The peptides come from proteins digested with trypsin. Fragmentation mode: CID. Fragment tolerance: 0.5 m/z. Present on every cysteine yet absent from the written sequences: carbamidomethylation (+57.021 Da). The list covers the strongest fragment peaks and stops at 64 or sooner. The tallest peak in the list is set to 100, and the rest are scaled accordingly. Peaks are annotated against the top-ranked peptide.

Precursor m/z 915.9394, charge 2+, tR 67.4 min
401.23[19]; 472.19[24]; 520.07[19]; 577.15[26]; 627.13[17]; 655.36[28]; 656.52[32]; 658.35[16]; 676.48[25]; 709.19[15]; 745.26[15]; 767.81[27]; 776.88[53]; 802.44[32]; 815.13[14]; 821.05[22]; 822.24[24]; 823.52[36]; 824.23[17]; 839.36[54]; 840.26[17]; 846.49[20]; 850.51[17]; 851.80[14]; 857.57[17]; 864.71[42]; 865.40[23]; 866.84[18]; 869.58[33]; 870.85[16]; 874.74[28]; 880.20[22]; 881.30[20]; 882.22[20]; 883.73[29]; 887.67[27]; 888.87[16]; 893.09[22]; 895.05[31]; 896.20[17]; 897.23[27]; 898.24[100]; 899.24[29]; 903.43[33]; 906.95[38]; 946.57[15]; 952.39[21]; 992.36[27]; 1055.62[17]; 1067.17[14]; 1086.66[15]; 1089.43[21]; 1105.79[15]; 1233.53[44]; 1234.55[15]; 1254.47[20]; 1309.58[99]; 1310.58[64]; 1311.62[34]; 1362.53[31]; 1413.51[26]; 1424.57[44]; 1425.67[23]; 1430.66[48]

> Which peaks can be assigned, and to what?
1430.66,b14+
1233.53,y11+
906.95,parent-H2O++
903.43,y8+
802.44,y7+
1362.53,y12+
655.36,b7+
472.19,y4+
1089.43,y9+
401.23,y3+
658.35,y5+
745.26,y6+
1234.55,y11+ 13C
1086.66,b11+

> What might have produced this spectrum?
- NLGAIEGSWTGSWAPER - 99%

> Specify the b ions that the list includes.
b7, b11 and b14.